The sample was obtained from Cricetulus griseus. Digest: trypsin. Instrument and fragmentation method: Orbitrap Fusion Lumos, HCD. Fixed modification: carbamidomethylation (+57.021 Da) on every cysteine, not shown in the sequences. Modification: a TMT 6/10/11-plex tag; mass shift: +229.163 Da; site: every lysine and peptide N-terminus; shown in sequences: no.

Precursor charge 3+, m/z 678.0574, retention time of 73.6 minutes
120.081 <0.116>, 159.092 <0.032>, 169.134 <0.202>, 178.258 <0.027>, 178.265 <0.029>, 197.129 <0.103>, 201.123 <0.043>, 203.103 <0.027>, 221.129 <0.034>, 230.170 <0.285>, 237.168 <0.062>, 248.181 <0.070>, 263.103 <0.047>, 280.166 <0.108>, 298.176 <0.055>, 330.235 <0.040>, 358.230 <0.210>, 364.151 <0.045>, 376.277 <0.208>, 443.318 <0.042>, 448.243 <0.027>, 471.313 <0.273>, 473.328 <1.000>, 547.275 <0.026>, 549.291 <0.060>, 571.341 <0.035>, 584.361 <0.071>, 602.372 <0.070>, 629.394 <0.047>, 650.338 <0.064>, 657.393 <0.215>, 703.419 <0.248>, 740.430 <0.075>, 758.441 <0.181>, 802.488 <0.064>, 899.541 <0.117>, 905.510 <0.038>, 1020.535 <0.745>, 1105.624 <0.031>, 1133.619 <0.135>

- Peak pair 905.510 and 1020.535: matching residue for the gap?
  The residue mass of aspartate (D) is 115.027, which matches the gap of 115.025.

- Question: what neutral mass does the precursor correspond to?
  It is 2031.150 Da, since (m/z − 1.00728) × 3 gives that value.

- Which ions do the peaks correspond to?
  473.328,y2
1020.535,b6
230.170,intact tag
471.313,b2
703.419,y4
657.393,b3
358.230,b1
376.277,y1
169.134,int. PV-28
758.441,b4
1133.619,b7
899.541,y6
120.081,imm F
280.166,int. PVT-18
197.129,int. PV
740.430,b4-18
584.361,y3-18
602.372,y3
802.488,y5
237.168,y2^2+
298.176,int. PVT
263.103,int. FD
629.394,a3
364.151,int. TFD
201.123,int. VT
443.318,a2
330.235,a1
905.510,b5
159.092,imm W
1105.624,a7

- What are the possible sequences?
  QLWTFDLPVTEPK
Match confidence: very strong

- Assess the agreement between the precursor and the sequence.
  The expected m/z is 678.0555, making the error +2.8 ppm.

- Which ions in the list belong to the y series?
  y1, y2, y3, y4, y5 and y6.

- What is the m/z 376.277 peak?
  The peak at m/z 376.277 is assigned to y1, which represents the last residue (K), charge 1+.

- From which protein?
  Intercellular adhesion molecule 1 (ICAM1, Q9ERF7), residues 210 to 222.